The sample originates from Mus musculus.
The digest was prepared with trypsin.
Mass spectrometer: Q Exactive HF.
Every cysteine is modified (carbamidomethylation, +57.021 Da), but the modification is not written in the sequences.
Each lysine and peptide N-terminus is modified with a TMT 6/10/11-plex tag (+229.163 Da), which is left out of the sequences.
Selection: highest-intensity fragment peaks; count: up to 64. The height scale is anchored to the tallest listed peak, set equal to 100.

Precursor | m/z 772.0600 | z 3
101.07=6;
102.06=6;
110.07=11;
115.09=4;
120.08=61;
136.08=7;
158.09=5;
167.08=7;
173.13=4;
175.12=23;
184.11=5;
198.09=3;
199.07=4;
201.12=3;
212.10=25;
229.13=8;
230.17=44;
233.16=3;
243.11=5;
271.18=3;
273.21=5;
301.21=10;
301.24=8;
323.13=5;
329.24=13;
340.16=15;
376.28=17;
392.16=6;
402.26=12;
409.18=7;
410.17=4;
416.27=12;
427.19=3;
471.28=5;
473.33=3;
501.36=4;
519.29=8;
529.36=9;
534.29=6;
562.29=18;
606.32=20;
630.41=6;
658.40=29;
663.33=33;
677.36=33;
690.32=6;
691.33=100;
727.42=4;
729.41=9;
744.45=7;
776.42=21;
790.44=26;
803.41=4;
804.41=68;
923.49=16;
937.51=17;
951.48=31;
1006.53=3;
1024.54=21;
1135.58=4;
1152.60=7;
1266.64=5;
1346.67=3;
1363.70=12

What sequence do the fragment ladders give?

The precursor, m/z 772.0600 with charge state 3+, has neutral mass 2313.158 Da.

The y series goes from the C-terminus, and its starting value is water plus a proton (19.018):
y1 175.12: +156.10 = R
y? 519.29: +344.17 = a stretch of undetermined residues
y? 606.32: +87.03 = S
y? 677.36: +71.04 = A
y? 790.44: +113.08 = L/I
y? 937.51: +147.07 = F
y? 1024.54: +87.03 = S
y? 1152.60: +128.06 = Q
y? 1266.64: +114.04 = N
y? 1363.70: +97.06 = P
Gap between the last y ion and the whole peptide (MH+): 950.47 = a stretch of undetermined residues

We read the b series from the N-terminus, starting from a proton (1.007):
b1 301.21: +300.20 = A with the terminal +229.16
b2 402.26: +101.05 = T
b3 562.29: +160.03 = C(+57.02)
b4 691.33: +129.04 = E
b5 804.41: +113.08 = L/I
b6 951.48: +147.07 = F

Reading, N- to C-terminus: ATCELFPNQSFLAS[344.17 Da]R (unresolved stretches are given as masses). I and L are not distinguished.

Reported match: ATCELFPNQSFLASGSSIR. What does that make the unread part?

Gap 344.17 -> GSSI (344.170)
Calculated mass 2313.163 Da; observed 2313.158 Da.

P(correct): 0.90
Peak labels: b4 at 691.33 | b5 at 804.41 | immonium F at 120.08 | tag ion at 230.17 | y7 at 677.36 | a4 at 663.33 | b6 at 951.48 | y8 at 790.44 | internal PN at 212.10 | y1 at 175.12 | y10 at 1024.54 | a5 at 776.42 | y6 at 606.32 | b3 at 562.29 | y9 at 937.51 | a6 at 923.49 | internal PNQ at 340.16 | y13 at 1363.70 | b2 at 402.26 | b1 at 301.21 | y5 at 519.29 | y11 at 1152.60 | a3 at 534.29 | immonium E at 102.06 | immonium Q at 101.07 | y12 at 1266.64 | internal NQ at 243.11 | y1-NH3 at 158.09 | a1 at 273.21 | internal PN-CO at 184.11 | y11-NH3 at 1135.58 | internal SI-CO at 173.13 | y10-H2O at 1006.53 | y2-NH3 at 271.18 | y13-NH3 at 1346.67 | internal SI at 201.12 | internal PNQS at 427.19